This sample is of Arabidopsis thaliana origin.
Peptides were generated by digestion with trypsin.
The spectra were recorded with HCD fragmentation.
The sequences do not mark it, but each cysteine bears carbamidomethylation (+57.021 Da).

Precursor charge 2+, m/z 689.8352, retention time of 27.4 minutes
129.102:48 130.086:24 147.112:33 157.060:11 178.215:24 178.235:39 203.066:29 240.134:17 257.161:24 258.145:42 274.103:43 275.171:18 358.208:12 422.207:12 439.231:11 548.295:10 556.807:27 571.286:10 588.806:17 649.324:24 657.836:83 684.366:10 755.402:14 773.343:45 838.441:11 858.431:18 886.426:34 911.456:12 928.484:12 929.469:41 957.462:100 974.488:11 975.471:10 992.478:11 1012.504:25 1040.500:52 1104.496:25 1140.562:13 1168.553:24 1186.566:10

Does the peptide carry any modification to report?
Modified: yes (oxidation on M10).

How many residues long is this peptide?
It contains 12 residues.

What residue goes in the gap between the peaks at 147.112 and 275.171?
A difference of 128.059 is observed; it matches glutamine (Q), residue mass 128.059.

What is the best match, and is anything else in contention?
SDAIDRDLAM[Oxidation]QK
Confidence in the match: 99%

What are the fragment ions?
129.102: y1-H2O
130.086: y1-NH3
147.112: y1
203.066: b2
257.161: y2-H2O
258.145: y2-NH3
274.103: b3
275.171: y2
358.208: y3-CH4SO
422.207: y3
439.231: y7++
556.807: y10-CH4SO++
588.806: y10++
657.836: p-CH4SO++
773.343: b7
858.431: a8
886.426: b8
928.484: y8-CH4SO
929.469: a9
957.462: b9
992.478: y8
1040.500: b10-CH4SO
1104.496: b10
1168.553: b11-CH4SO

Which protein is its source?
25S rRNA (cytosine-C(5))-methyltransferase NOP2A (NOP2A, Q9FG73), residues 156 to 167; number of other genes with the same peptide: 2.